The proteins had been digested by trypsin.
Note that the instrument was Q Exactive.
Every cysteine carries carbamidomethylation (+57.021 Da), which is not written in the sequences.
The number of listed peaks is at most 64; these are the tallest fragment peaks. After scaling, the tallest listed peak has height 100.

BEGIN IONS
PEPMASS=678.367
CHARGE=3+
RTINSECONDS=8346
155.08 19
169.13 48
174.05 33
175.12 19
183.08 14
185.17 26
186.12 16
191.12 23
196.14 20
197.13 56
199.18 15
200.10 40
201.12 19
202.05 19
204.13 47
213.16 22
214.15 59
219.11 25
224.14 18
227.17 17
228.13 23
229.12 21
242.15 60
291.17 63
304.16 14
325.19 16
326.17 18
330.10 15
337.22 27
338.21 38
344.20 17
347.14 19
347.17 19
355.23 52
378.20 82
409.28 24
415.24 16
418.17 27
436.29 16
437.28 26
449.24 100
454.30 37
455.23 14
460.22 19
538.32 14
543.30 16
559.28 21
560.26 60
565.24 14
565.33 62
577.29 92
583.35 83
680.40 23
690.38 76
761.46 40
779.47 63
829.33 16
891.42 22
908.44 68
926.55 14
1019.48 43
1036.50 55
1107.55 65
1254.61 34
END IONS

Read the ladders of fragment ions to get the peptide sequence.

The precursor's neutral mass is 2032.079 Da, given m/z 678.367 and charge 3+.

y series, reading in from the C-terminus, initial value water plus a proton (19.018):
y2 204.13: +185.11 = possibly G + K (order not shown)
y3 291.17: +87.04 = S
y4 378.20: +87.03 = S
y5 449.24: +71.04 = A
y6 577.29: +128.05 = Q
y7 690.38: +113.09 = L/I
y? 908.44: +218.06 = possibly A + M(+15.99), or M + S (order not shown)
y? 1036.50: +128.06 = Q
y? 1107.55: +71.05 = A
y? 1254.61: +147.06 = F
The last y ion falls 778.48 short of MH+, which corresponds to an unresolved gap

b series read N-terminus first; origin at a proton (1.007):
b2 242.15: +241.14 = possibly L/I + Q (order not shown)
b3 355.23: +113.08 = L/I
b4 454.30: +99.07 = V
b5 583.35: +129.05 = E
b6 680.40: +97.05 = P
b7 779.47: +99.07 = V

That gives <gap 241.14>LVEPVFAQ<gap 218.06>LQASS<gap 185.11>; these steps do not settle the rest. L stands for leucine or isoleucine, which have the same mass.

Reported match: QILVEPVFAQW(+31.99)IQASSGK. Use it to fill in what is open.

Gap 241.14 -> QI (241.143)
Gap 218.06 -> W(+31.99) (218.069)
Gap 185.11 -> GK (185.116)
The peptide's calculated mass is 2032.063 Da.

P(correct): 90%
Fragment matches:
ion	m/z
y5	449.24
y6	577.29
b5	583.35
y4	378.20
y7	690.38
y8	908.44
y10	1107.55
y3	291.17
b7	779.47
b5-H2O	565.33
y6-NH3	560.26
b2	242.15
a2	214.15
int PV	197.13
y9	1036.50
b3	355.23
int PV-CO	169.13
y2	204.13
y9-NH3	1019.48
b7-H2O	761.46
int AQ	200.10
b3-NH3	338.21
b4	454.30
y11	1254.61
int AQW(+31.99)	418.17
b3-H2O	337.22
int LV-CO	185.17
b4-NH3	437.28
int FA	219.11
b6	680.40
int FA-CO	191.12
int LV	213.16
y8-NH3	891.42
y6-H2O	559.28
int VE	229.12
int VE-CO	201.12
int QW(+31.99)I	460.22
int QW(+31.99)	347.14
int VEP	326.17
b2-H2O	224.14
int IL	227.17
int PVF	344.20
b4-H2O	436.29
y2-H2O	186.12
int IL-CO	199.18
int FAQW(+31.99)	565.24